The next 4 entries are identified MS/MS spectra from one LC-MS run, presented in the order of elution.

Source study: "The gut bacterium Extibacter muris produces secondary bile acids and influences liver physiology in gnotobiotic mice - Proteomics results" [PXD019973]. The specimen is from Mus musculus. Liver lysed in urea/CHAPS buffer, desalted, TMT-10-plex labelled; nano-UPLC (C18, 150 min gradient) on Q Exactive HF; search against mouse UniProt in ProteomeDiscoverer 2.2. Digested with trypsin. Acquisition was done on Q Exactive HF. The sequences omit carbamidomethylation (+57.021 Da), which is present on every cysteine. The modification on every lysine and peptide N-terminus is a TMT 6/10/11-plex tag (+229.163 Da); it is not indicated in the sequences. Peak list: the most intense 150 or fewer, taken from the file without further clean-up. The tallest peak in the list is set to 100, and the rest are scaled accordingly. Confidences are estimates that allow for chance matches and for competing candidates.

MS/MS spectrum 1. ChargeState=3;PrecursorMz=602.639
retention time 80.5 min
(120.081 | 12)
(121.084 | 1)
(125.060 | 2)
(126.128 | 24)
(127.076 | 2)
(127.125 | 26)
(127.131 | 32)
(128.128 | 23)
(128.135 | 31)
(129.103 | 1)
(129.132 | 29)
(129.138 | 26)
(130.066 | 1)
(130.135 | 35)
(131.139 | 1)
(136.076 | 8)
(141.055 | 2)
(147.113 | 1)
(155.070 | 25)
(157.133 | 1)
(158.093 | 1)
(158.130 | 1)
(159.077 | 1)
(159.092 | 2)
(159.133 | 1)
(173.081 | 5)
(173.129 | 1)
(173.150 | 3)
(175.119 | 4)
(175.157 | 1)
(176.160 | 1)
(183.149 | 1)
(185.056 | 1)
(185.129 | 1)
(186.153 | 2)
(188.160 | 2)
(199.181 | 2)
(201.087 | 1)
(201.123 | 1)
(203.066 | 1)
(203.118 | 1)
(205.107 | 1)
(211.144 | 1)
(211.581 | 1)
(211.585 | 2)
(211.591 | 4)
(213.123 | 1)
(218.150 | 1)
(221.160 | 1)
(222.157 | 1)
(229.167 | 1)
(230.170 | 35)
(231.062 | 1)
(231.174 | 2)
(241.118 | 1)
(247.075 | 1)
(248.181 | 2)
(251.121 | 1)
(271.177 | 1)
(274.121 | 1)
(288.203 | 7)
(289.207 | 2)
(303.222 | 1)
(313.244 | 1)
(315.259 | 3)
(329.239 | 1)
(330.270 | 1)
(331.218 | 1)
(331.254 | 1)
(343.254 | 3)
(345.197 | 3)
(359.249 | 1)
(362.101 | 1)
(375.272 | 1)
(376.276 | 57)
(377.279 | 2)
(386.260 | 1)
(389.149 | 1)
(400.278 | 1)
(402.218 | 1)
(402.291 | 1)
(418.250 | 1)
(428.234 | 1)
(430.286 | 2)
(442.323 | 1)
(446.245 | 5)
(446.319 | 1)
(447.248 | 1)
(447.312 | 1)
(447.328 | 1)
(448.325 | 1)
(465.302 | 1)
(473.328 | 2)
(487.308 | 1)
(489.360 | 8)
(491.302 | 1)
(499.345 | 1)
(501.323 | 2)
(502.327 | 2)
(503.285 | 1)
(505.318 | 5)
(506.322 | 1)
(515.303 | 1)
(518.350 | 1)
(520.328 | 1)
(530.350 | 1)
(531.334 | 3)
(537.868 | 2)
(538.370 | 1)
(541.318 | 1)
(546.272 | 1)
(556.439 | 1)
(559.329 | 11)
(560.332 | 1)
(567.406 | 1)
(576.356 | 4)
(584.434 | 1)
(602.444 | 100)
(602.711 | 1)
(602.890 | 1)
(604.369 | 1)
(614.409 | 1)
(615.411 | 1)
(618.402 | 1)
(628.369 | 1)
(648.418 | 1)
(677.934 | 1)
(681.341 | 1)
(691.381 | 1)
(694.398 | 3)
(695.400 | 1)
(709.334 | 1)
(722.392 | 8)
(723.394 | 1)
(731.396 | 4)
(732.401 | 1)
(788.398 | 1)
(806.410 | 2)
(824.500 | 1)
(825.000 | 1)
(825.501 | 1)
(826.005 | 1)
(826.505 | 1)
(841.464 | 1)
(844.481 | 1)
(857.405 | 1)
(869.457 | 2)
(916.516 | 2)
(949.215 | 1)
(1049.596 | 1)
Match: DTLYFMDDAEK [0.99]
Peak assignments:
m/z 120.081: imm(F)
m/z 121.084: imm(F) isotope
m/z 126.128: reporter ion
m/z 127.125: reporter ion
m/z 127.131: reporter ion
m/z 128.128: reporter ion
m/z 128.135: reporter ion
m/z 129.132: reporter ion
m/z 129.138: reporter ion
m/z 130.135: reporter ion
m/z 131.139: reporter ion
m/z 136.076: imm(Y)
m/z 201.087: internal AE
m/z 203.066: internal DD-CO
m/z 230.170: whole tag
m/z 231.062: internal DD
m/z 231.174: whole tag isotope
m/z 247.075: internal MD
m/z 345.197: b1
m/z 359.249: y1-NH3
m/z 362.101: internal MDD
m/z 376.276: y1
m/z 377.279: y1 isotope
m/z 418.250: a2
m/z 428.234: b2-H2O
m/z 446.245: b2
m/z 447.248: b2 isotope
m/z 487.308: y2-H2O
m/z 505.318: y2
m/z 506.322: y2 isotope
m/z 531.334: a3
m/z 541.318: b3-H2O
m/z 559.329: b3
m/z 560.332: b3 isotope
m/z 576.356: y3
m/z 691.381: y4
m/z 694.398: a4
m/z 695.400: a4 isotope
m/z 722.392: b4
m/z 723.394: b4 isotope
m/z 788.398: y5-H2O
m/z 806.410: y5
m/z 841.464: a5
m/z 869.457: b5

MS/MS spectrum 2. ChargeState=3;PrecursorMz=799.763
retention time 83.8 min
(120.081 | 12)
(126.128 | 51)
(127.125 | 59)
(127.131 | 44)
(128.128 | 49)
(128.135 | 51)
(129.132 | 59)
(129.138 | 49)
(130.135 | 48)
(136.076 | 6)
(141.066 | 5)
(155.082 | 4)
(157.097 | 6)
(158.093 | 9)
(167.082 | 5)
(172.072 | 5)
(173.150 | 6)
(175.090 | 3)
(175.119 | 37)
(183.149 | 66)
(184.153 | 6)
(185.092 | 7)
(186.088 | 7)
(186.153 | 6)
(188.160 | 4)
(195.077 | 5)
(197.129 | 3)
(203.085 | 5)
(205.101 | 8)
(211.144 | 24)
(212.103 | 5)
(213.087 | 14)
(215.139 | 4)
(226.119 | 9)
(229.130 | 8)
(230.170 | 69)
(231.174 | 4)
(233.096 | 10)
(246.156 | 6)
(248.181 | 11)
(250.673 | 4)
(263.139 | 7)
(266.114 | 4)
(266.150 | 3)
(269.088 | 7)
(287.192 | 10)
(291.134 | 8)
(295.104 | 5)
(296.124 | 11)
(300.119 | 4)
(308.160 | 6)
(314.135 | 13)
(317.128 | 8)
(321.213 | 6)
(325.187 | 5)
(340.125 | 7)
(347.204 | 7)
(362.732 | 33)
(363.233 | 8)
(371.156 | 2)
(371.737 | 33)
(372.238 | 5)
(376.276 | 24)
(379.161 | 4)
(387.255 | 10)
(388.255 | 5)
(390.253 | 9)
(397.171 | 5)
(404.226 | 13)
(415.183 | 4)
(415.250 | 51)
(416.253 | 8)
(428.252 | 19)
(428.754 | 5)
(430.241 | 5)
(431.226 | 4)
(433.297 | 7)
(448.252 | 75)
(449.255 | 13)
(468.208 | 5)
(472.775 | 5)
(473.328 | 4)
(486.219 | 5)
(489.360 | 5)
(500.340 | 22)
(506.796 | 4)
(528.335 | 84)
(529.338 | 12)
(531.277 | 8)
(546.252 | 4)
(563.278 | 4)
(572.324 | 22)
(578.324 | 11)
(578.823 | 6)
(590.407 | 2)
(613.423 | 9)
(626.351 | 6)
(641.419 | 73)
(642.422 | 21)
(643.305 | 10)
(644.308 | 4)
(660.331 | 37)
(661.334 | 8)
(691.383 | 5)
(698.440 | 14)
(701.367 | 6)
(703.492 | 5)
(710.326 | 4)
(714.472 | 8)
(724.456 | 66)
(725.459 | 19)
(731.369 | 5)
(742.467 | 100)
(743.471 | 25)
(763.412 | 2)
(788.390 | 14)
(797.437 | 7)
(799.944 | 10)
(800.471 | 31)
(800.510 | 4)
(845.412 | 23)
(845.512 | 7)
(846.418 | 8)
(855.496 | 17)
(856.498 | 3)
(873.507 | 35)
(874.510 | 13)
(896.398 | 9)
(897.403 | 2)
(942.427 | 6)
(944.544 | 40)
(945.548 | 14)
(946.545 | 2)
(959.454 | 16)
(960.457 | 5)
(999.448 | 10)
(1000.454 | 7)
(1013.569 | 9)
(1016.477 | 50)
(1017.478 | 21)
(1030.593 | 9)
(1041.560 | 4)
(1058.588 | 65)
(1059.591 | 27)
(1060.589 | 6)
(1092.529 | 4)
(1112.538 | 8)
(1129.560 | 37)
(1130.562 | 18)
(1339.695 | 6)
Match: GQILTMANPIIGNGGAPDTTAR [0.99]
Peak assignments:
m/z 126.128: reporter ion
m/z 127.125: reporter ion
m/z 127.131: reporter ion
m/z 128.128: reporter ion
m/z 128.135: reporter ion
m/z 129.132: reporter ion
m/z 129.138: reporter ion
m/z 130.135: reporter ion
m/z 158.093: y1-NH3
m/z 172.072: internal GN
m/z 175.090: internal MA-CO
m/z 175.119: y1
m/z 183.149: internal PI-CO
m/z 184.153: internal PI-CO isotope
m/z 185.092: internal PD-CO
m/z 186.088: internal AN
m/z 197.129: internal LT-H2O
m/z 203.085: internal MA
m/z 205.101: internal TM-CO
m/z 211.144: internal PI
m/z 212.103: internal NP
m/z 213.087: internal PD
m/z 215.139: internal LT
m/z 226.119: internal GAP
m/z 229.130: y2-NH3
m/z 230.170: whole tag
m/z 231.174: whole tag isotope
m/z 233.096: internal TM
m/z 246.156: y2
m/z 287.192: b1
m/z 296.124: internal PDT-H2O
m/z 314.135: internal PDT
m/z 317.128: internal MAN
m/z 325.187: internal NPI
m/z 347.204: y3
m/z 387.255: a2
m/z 388.255: a2 isotope
m/z 415.183: internal PDTT
m/z 415.250: b2
m/z 416.253: b2 isotope
m/z 430.241: y4-H2O
m/z 431.226: y4-NH3
m/z 448.252: y4
m/z 449.255: y4 isotope
m/z 486.219: internal PDTTA
m/z 500.340: a3
m/z 528.335: b3
m/z 529.338: b3 isotope
m/z 546.252: y5-NH3
m/z 563.278: y5
m/z 613.423: a4
m/z 641.419: b4
m/z 642.422: b4 isotope
m/z 643.305: y6-NH3
m/z 644.308: y6-NH3 isotope
m/z 660.331: y6
m/z 661.334: y6 isotope
m/z 714.472: a5
m/z 724.456: b5-H2O
m/z 725.459: b5-H2O isotope
m/z 731.369: y7
m/z 742.467: b5
m/z 743.471: b5 isotope
m/z 788.390: y8
m/z 845.412: y9
m/z 845.512: a6
m/z 846.418: y9 isotope
m/z 855.496: b6-H2O
m/z 856.498: b6-H2O isotope
m/z 873.507: b6
m/z 874.510: b6 isotope
m/z 942.427: y10-NH3
m/z 944.544: b7
m/z 945.548: b7 isotope
m/z 946.545: b7 2nd isotope
m/z 959.454: y10
m/z 960.457: y10 isotope
m/z 999.448: y11-NH3
m/z 1000.454: y11-NH3 isotope
m/z 1016.477: y11
m/z 1017.478: y11 isotope
m/z 1030.593: a8
m/z 1041.560: b8-NH3
m/z 1058.588: b8
m/z 1059.591: b8 isotope
m/z 1060.589: b8 2nd isotope
m/z 1112.538: y12-NH3
m/z 1129.560: y12
m/z 1130.562: y12 isotope
m/z 1339.695: y14

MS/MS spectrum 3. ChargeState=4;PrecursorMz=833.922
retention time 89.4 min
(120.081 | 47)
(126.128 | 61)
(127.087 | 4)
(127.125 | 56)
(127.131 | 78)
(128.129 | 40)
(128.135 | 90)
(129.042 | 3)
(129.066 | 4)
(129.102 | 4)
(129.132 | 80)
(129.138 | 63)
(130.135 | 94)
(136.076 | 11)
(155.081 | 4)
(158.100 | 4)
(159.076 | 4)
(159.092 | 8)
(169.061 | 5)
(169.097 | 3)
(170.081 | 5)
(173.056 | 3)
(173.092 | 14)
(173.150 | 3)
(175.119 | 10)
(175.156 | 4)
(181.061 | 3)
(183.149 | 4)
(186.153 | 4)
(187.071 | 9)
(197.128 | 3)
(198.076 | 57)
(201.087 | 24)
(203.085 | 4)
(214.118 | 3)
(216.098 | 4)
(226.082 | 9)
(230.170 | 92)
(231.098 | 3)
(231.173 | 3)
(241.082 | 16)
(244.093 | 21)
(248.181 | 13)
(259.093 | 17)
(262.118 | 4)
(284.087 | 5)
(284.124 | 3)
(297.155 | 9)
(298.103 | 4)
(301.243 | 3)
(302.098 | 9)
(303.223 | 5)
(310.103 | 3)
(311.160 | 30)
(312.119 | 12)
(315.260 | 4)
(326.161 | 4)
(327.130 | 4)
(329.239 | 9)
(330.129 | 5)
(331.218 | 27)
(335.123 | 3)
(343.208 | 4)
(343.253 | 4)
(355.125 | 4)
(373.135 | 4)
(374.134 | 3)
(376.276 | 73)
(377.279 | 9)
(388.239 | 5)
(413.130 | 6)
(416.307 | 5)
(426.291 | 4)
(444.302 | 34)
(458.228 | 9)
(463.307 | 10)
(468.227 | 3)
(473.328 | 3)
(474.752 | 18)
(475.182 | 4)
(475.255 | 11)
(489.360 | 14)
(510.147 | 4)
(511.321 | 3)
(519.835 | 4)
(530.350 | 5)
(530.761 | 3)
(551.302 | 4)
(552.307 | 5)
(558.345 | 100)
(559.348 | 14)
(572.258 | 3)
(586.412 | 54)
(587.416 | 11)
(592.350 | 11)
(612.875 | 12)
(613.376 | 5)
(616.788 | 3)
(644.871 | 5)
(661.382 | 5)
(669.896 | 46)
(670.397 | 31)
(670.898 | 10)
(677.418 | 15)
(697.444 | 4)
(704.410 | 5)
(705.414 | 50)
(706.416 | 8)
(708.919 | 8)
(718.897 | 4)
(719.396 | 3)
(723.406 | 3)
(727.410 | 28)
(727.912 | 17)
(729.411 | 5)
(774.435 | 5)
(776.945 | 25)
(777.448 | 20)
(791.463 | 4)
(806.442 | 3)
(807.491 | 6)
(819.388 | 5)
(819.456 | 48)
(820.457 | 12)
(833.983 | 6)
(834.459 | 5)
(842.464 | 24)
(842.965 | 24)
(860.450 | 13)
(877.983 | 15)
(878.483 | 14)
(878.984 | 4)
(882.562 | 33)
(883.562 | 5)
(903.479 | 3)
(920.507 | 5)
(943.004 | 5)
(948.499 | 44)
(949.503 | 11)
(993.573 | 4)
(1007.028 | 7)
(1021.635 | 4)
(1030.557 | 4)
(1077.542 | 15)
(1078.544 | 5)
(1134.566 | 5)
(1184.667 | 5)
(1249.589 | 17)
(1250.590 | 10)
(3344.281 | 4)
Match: TLNFNEEGDAEEAMVDNWRPAQPLK [0.99]
Peak assignments:
m/z 120.081: imm(F)
m/z 126.128: reporter ion
m/z 127.125: reporter ion
m/z 127.131: reporter ion
m/z 128.129: reporter ion
m/z 128.135: reporter ion
m/z 129.132: reporter ion
m/z 129.138: reporter ion
m/z 130.135: reporter ion
m/z 159.076: internal EG-CO
m/z 159.092: imm(W)
m/z 169.061: internal EG-H2O
m/z 169.097: internal PA
m/z 173.056: internal GD
m/z 173.092: internal AE-CO
m/z 187.071: internal EG
m/z 201.087: internal AE
m/z 203.085: internal AM
m/z 216.098: internal NE-CO
m/z 226.082: internal NE-H2O
m/z 230.170: whole tag
m/z 231.098: internal EE-CO
m/z 231.173: whole tag isotope
m/z 241.082: internal EE-H2O
m/z 244.093: internal NE
m/z 259.093: internal EE
m/z 262.118: internal NF
m/z 284.087: internal EGD-H2O
m/z 297.155: internal PAQ
m/z 302.098: internal EGD
m/z 303.223: a1
m/z 312.119: internal AEE-H2O
m/z 330.129: internal AEE
m/z 331.218: b1
m/z 355.125: internal NEE-H2O
m/z 373.135: internal NEE
m/z 376.276: y1
m/z 377.279: y1 isotope
m/z 416.307: a2
m/z 426.291: b2-H2O
m/z 444.302: b2
m/z 489.360: y2
m/z 511.321: y7-NH3 2+
m/z 519.835: y7 2+
m/z 530.350: a3
m/z 558.345: b3
m/z 559.348: b3 isotope
m/z 572.258: internal DNWR
m/z 586.412: y3
m/z 587.416: y3 isotope
m/z 612.875: y8 2+
m/z 613.376: y8 2+ isotope
m/z 661.382: y9-NH3 2+
m/z 669.896: y9 2+
m/z 670.397: y9 2+ isotope
m/z 670.898: y9 2+ 2nd isotope
m/z 677.418: a4
m/z 697.444: y4-NH3
m/z 705.414: b4
m/z 706.416: b4 isotope
m/z 718.897: y10-NH3 2+
m/z 719.396: y10-NH3 2+ isotope
m/z 727.410: y10 2+
m/z 727.912: y10 2+ isotope
m/z 776.945: y11 2+
m/z 777.448: y11 2+ isotope
m/z 791.463: a5
m/z 819.456: b5
m/z 820.457: b5 isotope
m/z 842.464: y12 2+
m/z 842.965: y12 2+ isotope
m/z 877.983: y13 2+
m/z 878.483: y13 2+ isotope
m/z 878.984: y13 2+ 2nd isotope
m/z 882.562: y6
m/z 883.562: y6 isotope
m/z 920.507: a6
m/z 948.499: b6
m/z 949.503: b6 isotope
m/z 1007.028: y15 2+
m/z 1021.635: y7-NH3
m/z 1077.542: b7
m/z 1078.544: b7 isotope
m/z 1134.566: b8
m/z 1249.589: b9
m/z 1250.590: b9 isotope

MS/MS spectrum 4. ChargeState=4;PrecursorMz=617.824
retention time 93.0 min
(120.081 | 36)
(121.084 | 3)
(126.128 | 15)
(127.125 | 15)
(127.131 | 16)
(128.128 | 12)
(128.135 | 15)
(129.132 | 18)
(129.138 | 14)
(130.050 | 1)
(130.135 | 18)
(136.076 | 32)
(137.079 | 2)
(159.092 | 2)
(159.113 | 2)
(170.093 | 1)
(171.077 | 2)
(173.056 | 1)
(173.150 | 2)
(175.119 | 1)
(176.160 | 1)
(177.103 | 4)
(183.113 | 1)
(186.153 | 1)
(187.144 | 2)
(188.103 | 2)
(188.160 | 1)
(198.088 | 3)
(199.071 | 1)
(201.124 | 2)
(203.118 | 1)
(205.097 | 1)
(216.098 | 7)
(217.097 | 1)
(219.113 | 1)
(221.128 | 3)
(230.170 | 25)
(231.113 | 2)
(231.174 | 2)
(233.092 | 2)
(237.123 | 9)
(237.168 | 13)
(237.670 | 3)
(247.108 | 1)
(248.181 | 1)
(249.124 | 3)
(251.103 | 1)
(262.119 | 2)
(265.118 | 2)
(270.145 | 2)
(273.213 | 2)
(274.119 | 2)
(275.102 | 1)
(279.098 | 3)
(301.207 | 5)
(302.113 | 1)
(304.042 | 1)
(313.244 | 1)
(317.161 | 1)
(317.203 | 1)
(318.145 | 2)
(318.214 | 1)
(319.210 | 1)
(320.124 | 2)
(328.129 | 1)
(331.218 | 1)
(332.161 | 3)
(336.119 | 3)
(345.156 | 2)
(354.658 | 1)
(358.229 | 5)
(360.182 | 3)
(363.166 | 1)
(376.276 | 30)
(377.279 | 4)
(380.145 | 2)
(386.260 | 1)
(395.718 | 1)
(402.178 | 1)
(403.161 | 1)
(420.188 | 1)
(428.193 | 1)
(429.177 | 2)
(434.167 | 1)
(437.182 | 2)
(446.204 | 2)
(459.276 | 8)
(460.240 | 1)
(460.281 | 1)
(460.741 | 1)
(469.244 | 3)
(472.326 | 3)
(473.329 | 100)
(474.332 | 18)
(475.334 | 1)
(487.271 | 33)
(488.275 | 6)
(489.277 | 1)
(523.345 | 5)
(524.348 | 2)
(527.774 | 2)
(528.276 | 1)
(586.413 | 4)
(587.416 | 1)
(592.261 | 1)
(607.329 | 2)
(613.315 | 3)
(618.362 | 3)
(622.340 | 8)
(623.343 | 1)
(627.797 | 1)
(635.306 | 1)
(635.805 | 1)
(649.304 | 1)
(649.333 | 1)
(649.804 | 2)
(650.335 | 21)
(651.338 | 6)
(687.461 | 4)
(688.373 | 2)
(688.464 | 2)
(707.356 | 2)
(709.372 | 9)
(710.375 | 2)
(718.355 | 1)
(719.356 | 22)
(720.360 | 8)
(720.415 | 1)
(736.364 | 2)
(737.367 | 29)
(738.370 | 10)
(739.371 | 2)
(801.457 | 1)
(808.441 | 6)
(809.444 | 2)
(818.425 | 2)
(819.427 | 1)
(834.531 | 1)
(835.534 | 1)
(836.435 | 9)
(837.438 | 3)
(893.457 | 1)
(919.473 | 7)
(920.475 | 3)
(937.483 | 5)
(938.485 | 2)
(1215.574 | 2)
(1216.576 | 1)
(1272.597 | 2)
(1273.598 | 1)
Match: AGEYSVTYDGFNTFTIPK [0.99]
Peak assignments:
m/z 120.081: imm(F)
m/z 121.084: imm(F) isotope
m/z 126.128: reporter ion
m/z 127.125: reporter ion
m/z 127.131: reporter ion
m/z 128.128: reporter ion
m/z 128.135: reporter ion
m/z 129.132: reporter ion
m/z 129.138: reporter ion
m/z 130.135: reporter ion
m/z 136.076: imm(Y)
m/z 137.079: imm(Y) isotope
m/z 173.056: internal DG
m/z 177.103: internal GF-CO
m/z 183.113: internal VT-H2O
m/z 188.103: internal NT-CO
m/z 198.088: internal NT-H2O
m/z 201.124: internal VT
m/z 205.097: internal GF
m/z 216.098: internal NT
m/z 221.128: internal TF-CO
m/z 230.170: whole tag
m/z 231.113: internal TF-H2O
m/z 231.174: whole tag isotope
m/z 233.092: internal YS-H2O
m/z 237.123: internal TY-CO
m/z 237.168: y2 2+
m/z 237.670: y2 2+ isotope
m/z 247.108: internal TY-H2O
m/z 249.124: internal TF
m/z 251.103: internal YS
m/z 262.119: internal FN
m/z 265.118: internal TY
m/z 273.213: a1
m/z 279.098: internal YD
m/z 301.207: b1
m/z 320.124: internal DGF
m/z 336.119: internal YDG
m/z 345.156: internal FNT-H2O
m/z 358.229: b2
m/z 363.166: internal FNT
m/z 376.276: y1
m/z 377.279: y1 isotope
m/z 380.145: internal EYS
m/z 420.188: internal GFNT
m/z 434.167: internal DGFN
m/z 459.276: a3
m/z 460.281: a3 isotope
m/z 473.329: y2
m/z 474.332: y2 isotope
m/z 475.334: y2 2nd isotope
m/z 487.271: b3
m/z 488.275: b3 isotope
m/z 489.277: b3 2nd isotope
m/z 586.413: y3
m/z 587.416: y3 isotope
m/z 622.340: a4
m/z 623.343: a4 isotope
m/z 650.335: b4
m/z 651.338: b4 isotope
m/z 687.461: y4
m/z 688.464: y4 isotope
m/z 709.372: a5
m/z 710.375: a5 isotope
m/z 719.356: b5-H2O
m/z 720.360: b5-H2O isotope
m/z 737.367: b5
m/z 738.370: b5 isotope
m/z 739.371: b5 2nd isotope
m/z 808.441: a6
m/z 809.444: a6 isotope
m/z 818.425: b6-H2O
m/z 819.427: b6-H2O isotope
m/z 834.531: y5
m/z 835.534: y5 isotope
m/z 836.435: b6
m/z 837.438: b6 isotope
m/z 919.473: b7-H2O
m/z 920.475: b7-H2O isotope
m/z 937.483: b7
m/z 938.485: b7 isotope
m/z 1215.574: b9
m/z 1216.576: b9 isotope
m/z 1272.597: b10
m/z 1273.598: b10 isotope